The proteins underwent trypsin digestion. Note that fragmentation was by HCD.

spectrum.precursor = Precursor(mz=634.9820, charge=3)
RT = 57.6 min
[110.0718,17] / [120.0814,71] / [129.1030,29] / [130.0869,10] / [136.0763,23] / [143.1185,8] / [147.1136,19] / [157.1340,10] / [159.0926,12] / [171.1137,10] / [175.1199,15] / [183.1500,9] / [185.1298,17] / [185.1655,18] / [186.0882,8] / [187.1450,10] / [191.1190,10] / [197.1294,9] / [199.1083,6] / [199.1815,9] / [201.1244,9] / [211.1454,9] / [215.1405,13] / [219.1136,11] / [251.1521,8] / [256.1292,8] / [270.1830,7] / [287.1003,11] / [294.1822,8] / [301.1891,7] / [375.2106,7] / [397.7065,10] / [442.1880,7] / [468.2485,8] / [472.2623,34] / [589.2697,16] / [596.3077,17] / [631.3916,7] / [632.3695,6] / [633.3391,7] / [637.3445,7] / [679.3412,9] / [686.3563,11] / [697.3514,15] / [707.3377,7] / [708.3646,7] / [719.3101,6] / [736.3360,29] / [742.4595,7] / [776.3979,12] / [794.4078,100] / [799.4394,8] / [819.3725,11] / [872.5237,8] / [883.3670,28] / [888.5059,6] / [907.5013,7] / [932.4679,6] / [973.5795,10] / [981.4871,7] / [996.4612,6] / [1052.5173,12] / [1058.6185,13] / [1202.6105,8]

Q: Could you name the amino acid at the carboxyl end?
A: Residue: lysine (K).

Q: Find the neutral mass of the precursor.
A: (m/z − 1.00728) × 3 = 1901.924 Da.

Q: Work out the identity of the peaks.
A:
147.1136  y1
294.1822  y2
468.2485  y4
596.3077  y6
697.3514  y7
794.4078  y8
397.7065  y8²⁺
907.5013  y9
185.1298  b2
589.2697  b5
736.3360  b6
883.3670  b7
996.4612  b8
129.1030  y1-H2O
130.0869  y1-NH3
679.3412  y7-H2O
776.3979  y8-H2O
719.3101  b6-NH3
819.3725  b7-CH4SO
157.1340  a2
171.1137  internal-PT-CO
183.1500  internal-LP-CO
199.1083  internal-PT
211.1454  internal-LP
256.1292  internal-PTG
120.0814  Imm-F

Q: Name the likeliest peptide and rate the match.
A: LAM[+15.9949]QEFM[+15.9949]ILPTGASSFK
Confidence: confident, 99%
Close rivals: none

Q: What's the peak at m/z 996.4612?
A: m/z 996.4612 is identified as b8, representing the first 8 residues (LAMQEFMI), charge 1+.

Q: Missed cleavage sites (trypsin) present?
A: None.

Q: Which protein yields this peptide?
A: phosphopyruvate hydratase (LOC123149998, A0A3B6R8C7), residues 177 to 193.